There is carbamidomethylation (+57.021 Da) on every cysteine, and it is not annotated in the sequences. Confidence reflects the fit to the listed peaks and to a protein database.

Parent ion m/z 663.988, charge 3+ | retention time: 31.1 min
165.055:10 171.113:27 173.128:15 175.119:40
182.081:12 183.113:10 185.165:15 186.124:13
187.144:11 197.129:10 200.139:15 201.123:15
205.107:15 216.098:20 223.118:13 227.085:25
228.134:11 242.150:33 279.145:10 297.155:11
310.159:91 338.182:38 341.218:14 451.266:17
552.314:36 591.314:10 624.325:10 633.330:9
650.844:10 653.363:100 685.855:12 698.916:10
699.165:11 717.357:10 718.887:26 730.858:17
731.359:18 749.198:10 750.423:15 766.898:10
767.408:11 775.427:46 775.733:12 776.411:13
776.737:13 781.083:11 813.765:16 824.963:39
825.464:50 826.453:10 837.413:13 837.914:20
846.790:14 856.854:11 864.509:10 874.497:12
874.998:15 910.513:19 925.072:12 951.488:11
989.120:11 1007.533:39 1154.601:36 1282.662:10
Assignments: 175.119 y1 +R, 338.182 y2 +Y, 451.266 y3 +I, 552.314 y4 +T, 653.363 y5 +T, 1007.533 y6 +K(bio), 1154.601 y7 +F, 1282.662 y8 +Q, 731.359 QFK(bio)T internal
Proposed peptide: NSQQSYQFK(bio)TTIYR
Confidence in the match: 90%
Mods: biotinylation on K9 | Formula: C88H132N24O27S | Theoretical neutral mass: 1988.9414 Da | Share of listed intensity explained: 26% | Bonds covered: 8 of 13 | Species: Drosophila melanogaster | Observed mass: 1988.942 Da

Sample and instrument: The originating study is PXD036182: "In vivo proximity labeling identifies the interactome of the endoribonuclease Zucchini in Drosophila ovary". This sample is of Drosophila melanogaster origin. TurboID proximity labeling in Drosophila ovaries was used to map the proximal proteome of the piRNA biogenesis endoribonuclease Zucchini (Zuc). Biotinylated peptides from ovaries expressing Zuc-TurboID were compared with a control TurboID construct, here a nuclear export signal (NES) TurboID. Enzymatic digestion was performed using trypsin. Spectra were acquired by HCD fragmentation; the instrument was Orbitrap Eclipse.